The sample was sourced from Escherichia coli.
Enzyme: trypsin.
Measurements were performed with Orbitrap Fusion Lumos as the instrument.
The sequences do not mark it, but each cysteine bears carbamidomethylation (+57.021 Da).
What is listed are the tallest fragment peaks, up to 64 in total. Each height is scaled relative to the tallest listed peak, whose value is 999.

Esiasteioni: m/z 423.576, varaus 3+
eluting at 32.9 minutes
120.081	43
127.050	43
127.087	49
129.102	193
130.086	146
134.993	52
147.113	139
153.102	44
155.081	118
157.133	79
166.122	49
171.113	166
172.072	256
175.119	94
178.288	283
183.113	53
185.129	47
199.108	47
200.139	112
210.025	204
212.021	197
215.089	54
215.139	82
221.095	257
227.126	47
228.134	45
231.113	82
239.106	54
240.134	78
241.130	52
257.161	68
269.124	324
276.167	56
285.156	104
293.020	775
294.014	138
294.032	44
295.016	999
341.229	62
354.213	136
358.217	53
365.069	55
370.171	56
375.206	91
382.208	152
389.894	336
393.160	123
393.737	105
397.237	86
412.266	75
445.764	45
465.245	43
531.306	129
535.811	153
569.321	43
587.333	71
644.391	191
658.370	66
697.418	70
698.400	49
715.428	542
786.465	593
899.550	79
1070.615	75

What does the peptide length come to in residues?
Peptide length = 12 residues.

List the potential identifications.
TPGNIAAIRPMK (almost certain, 99%)

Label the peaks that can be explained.
ion	m/z
y1-H2O	129.102
y1-NH3	130.086
y1	147.113
a2	171.113
b2	199.108
a3	228.134
int(PGN)	269.124
int(GNI)	285.156
int(AIR)	341.229
y6 2+	358.217
b4	370.171
y3	375.206
int(PGNI)	382.208
y11 3+	389.894
y7 2+	393.737
int(AAIR)	412.266
b5-H2O	465.245
y4	531.306
y10 2+	535.811
y5	644.391
y6-NH3	698.400
y6	715.428
y7	786.465
y8	899.550
y10	1070.615